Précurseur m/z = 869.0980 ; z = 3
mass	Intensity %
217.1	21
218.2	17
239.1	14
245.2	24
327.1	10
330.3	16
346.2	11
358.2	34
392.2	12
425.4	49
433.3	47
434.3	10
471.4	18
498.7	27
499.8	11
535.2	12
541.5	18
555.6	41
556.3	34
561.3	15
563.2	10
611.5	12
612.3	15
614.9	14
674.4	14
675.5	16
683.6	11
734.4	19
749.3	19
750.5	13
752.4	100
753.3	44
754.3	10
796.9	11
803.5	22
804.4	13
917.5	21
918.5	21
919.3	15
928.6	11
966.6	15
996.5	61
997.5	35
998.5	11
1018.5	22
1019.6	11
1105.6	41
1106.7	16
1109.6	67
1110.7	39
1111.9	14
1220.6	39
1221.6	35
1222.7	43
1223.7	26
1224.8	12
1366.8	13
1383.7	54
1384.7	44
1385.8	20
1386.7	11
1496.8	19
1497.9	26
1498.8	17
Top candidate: THTSEPVPFIIYDSTNEIQSQAK
ID confidence: firm
Formula: C115H177N29O40
Explained intensity: 73%
Bond coverage: 18 of 22
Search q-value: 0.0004
Taxon: Ruminiclostridium cellulolyticum
Annotation: 752.4 b7 | 1109.6 b10 | 996.5 b9 | 1383.7 y12 | 425.4 b8++ | 433.3 y4 | 1384.7 y12 isotope | 753.3 b7 isotope | 1222.7 b11 | 1105.6 y10 | 555.6 b10++ | 1220.6 y11 | 1110.7 b10 isotope | 997.5 b9 isotope | 1221.6 y11 isotope | 556.3 b5 | 498.7 b9++ | 1223.7 b11 isotope | 1018.5 y9 | 803.5 y7 | 917.5 y8 | 217.1 y4++ | 1496.8 y13 | 749.3 y13++ | 734.4 b7-H2O | 218.2 y2 | 1106.7 y10 isotope | 561.3 y5 | 612.3 b11++ | 966.6 b17++ | 239.1 b2 | 674.4 y6 | 804.4 y7 isotope | 346.2 y3 | 1019.6 y9 isotope | 434.3 y4 isotope | 327.1 b6++

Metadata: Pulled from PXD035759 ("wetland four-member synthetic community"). Cell pellets lysed in SDS/DTT buffer at 60 °C, TCA/acetone precipitation, filter-aided sample preparation with Trypsin/LysC digestion; 2D-LC-MS/MS, label-free, on an Orbitrap instrument. Recorded for this sample: organism: Ruminiclostridium cellulolyticum + Desulfovibrio vulgaris + Methanospirillum hungatei + Methanosaeta concilii; strain: H10 + Hildenborough + JF-1 + GP6; material: cells (quad-culture cell pellet); medium: modified VM medium with 10 g/L cellulose. Peptides were produced with trypsin as the protease. The peptide ions were fragmented by HCD; the mass spectrometer was LTQ Orbitrap Elite. Low-resolution MS/MS; allow 0.5 m/z on fragment masses.